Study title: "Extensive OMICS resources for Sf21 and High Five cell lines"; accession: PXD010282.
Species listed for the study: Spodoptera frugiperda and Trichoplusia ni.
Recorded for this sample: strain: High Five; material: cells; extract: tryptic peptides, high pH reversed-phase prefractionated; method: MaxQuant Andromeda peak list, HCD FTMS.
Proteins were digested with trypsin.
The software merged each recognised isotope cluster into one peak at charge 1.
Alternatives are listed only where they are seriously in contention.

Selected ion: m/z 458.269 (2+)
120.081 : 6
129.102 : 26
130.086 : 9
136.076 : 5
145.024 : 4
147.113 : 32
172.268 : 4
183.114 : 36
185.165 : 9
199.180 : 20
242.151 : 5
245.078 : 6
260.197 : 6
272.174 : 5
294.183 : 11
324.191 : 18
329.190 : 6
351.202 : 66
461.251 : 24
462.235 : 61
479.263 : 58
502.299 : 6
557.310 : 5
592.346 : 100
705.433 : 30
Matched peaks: {"147.113": "y1", "294.183": "y2", "351.202": "y3", "479.263": "y4", "592.346": "y5", "705.433": "y6", "324.191": "b3", "129.102": "y1-H2O", "130.086": "y1-NH3", "461.251": "y4-H2O", "462.235": "y4-NH3", "183.114": "a2", "242.151": "int IQ", "120.081": "immonium F"}
First choice: (-17.03)-QVIIQGFK (prob. 0.99)
Modified residues: cyclisation to pyroglutamate on the N-terminus
Chemical formula: C44H70N10O11
Matched intensity: 86%
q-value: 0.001